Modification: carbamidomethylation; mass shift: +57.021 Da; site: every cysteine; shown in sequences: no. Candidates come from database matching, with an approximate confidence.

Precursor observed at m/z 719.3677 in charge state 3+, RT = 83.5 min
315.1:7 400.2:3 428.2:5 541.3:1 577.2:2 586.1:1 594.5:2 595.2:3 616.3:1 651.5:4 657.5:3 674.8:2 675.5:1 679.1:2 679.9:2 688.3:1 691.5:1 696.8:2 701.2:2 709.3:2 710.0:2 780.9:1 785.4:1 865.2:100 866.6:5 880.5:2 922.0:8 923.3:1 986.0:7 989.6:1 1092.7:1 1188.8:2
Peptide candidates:
1. GEQIPAMAAVPPTMFPENKK, probability 90%
Modified residues: none
Backbone bonds with an ion: 4 of 19
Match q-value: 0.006
From protein: Oligopeptide transport system substrate-binding protein (HNR31_001697, A0A7W0BXU7)
Species: Thermaerobacillus caldiproteolyticus
Ion assignments: y16 2+ at 865.2, y17 2+ at 922.0, y18 2+ at 986.0, b3 at 315.1, b4 at 428.2, y10 2+ at 595.2, y18 3+ at 657.5, y10 at 1188.8

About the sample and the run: Species of origin: Thermaerobacillus caldiproteolyticus. Culture supernatant after 12 h at 55°C in casein medium; proteins precipitated with TCA/acetone, denatured in guanidine-HCl, reduced, alkylated, trypsin digested, ZipTip C18 desalted; LC-MS/MS on LTQ Orbitrap Elite. Sample details: strain: 1A02591; material: culture supernatant (secretome); medium: casein medium (0.3% casein, 0.2% yeast extract, artificial seawater, pH 7.5); time: 12 h growth at 55°C; extract: TCA/acetone precipitated proteins, trypsin digest; genome: JAEILW000000000. Protease for the digest: trypsin. The instrument was LTQ Orbitrap Elite, and the fragmentation method was CID. Fragments were measured at unit resolution, so match them within 0.5 m/z.